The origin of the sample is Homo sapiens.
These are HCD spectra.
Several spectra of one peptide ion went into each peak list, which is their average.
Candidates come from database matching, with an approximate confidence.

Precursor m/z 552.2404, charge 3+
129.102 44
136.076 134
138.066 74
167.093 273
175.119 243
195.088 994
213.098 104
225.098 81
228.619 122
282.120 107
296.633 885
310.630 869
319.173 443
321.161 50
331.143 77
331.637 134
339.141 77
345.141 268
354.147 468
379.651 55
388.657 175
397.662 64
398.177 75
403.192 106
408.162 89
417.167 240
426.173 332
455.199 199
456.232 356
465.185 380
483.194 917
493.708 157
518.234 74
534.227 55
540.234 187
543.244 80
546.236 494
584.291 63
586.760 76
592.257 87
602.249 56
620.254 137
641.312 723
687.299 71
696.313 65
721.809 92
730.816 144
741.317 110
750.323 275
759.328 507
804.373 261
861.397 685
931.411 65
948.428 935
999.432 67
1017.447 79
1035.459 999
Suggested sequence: HGSGSGHSSGYGQHGSR [0.99]
Modified residues: none; Calculated monoisotopic mass: 1653.6992 Da; Share of listed intensity explained: 85%; Cleavages seen: 15 of 16; Protein's organism: Homo sapiens; Residues whose order the peaks leave open: G15-S16
Assigned peaks: 175.119 = y1 | 319.173 = y3 | 456.232 = y4 | 228.619 = y4++ | 584.291 = y5 | 641.312 = y6 | 321.161 = y6++ | 804.373 = y7 | 861.397 = y8 | 948.428 = y9 | 1035.459 = y10 | 518.234 = y10++ | 586.760 = y11++ | 687.299 = y14++ | 730.816 = y15++ | 759.328 = y16++ | 195.088 = b2 | 282.120 = b3 | 339.141 = b4 | 426.173 = b5 | 483.194 = b6 | 620.254 = b7 | 310.630 = b7++ | 354.147 = b8++ | 397.662 = b9++ | 1017.447 = y10-H2O | 721.809 = y15-H2O++ | 750.323 = y16-H2O++ | 408.162 = b5-H2O | 465.185 = b6-H2O | 602.249 = b7-H2O | 345.141 = b8-H2O++ | 388.657 = b9-H2O++ | 417.167 = b10-H2O++ | 167.093 = a2 | 398.177 = a5 | 455.199 = a6 | 592.257 = a7 | 546.236 = p-H2O+++ | 225.098 = int. HS | 136.076 = immonium Y